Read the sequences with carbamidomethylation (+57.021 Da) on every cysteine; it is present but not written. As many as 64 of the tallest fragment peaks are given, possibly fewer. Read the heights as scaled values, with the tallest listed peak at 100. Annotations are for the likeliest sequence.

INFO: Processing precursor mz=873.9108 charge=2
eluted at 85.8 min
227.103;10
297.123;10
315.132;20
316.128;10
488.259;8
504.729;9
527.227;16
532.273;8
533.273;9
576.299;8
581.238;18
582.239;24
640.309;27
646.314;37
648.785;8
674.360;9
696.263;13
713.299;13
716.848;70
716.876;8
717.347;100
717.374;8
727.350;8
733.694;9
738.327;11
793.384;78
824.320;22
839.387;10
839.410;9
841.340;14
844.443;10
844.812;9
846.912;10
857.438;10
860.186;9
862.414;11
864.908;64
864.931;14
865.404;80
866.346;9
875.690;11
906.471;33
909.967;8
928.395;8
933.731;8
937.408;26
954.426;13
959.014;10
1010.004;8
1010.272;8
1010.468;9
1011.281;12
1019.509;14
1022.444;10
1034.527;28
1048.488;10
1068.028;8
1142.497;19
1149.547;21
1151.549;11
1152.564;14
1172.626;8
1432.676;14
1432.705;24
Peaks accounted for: {"532.273": "y4", "646.314": "y5", "793.384": "y6", "906.471": "y7", "1034.527": "y8", "1149.547": "y9", "1432.676": "y11", "716.848": "y11(2+)", "315.132": "b3", "713.299": "b6", "841.340": "b7", "954.426": "b8", "297.123": "b3-H2O", "581.238": "b5-NH3", "696.263": "b6-NH3", "824.320": "b7-NH3", "937.408": "b8-NH3", "864.908": "precursor-H2O(2+)", "865.404": "precursor-NH3(2+)", "227.103": "internal-EP", "527.227": "internal-PWDQ", "640.309": "internal-PWDQI", "717.347": "y11(2+)+i"}
Putative IDs:
  QGEPWDQIFNDIER | very strong, 99%
Monoisotopic mass: 1745.8009 Da
Explained intensity: 63%
Bonds covered: 7 of 13
Order taken from the database: Q1-E3, P4-W5, D11-R14

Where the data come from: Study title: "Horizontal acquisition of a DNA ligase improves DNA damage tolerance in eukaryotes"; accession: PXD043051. The sample originates from Adineta vaga. Recorded for this sample: material: whole animal soluble protein extract. Proteins were proteolysed with trypsin. The measurements were made on timsTOF Pro.